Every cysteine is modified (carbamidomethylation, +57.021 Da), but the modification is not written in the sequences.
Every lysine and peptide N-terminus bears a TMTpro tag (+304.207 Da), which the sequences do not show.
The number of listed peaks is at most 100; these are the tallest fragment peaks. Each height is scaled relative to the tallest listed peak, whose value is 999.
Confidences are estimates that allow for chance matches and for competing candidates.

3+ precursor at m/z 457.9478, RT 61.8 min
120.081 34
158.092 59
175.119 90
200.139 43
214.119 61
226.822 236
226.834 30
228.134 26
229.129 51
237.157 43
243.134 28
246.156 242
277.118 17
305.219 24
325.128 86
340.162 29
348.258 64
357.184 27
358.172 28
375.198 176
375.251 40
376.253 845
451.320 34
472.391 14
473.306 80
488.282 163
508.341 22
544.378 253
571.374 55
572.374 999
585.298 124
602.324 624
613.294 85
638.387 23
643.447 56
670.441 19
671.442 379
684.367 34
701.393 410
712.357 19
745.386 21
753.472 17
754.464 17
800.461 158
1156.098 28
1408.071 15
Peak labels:
ion	m/z
b(3)	572.374
b(1)	376.253
y(5)	602.324
y(6)	701.393
b(4)	671.442
a(3)	544.378
y(2)	246.156
y(3)	375.198
y(4)	488.282
y(7)	800.461
y(5)-NH3	585.298
y(1)	175.119
b(2)	473.306
a(1)	348.258
int(VN)	214.119
y(1)-NH3	158.092
a(4)	643.447
y(2)-NH3	229.129
int(NI-CO)	200.139
y(6)-NH3	684.367
y(3)-NH3	358.172
int(IE)	243.134
y(3)-H2O	357.184
int(NI)	228.134
Proposed sequence: APVVVNIEAR
ID confidence: 0.99
Other candidates: none found
Mods: only the fixed ones
Elemental formula: C55[13C]7H107N15[15N]2O17
Cleavages seen: 9 of 9
Organism: Bdellovibrio bacteriovorus

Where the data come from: The sample was prepared from Bdellovibrio bacteriovorus HD100. Sample details: strain: HD100 and K-12 MG1655; material: cell pellet; genotype: wild type; medium: Ca/HEPES buffer. Proteins were proteolysed with trypsin. The mass spectrometer was Orbitrap Fusion Lumos.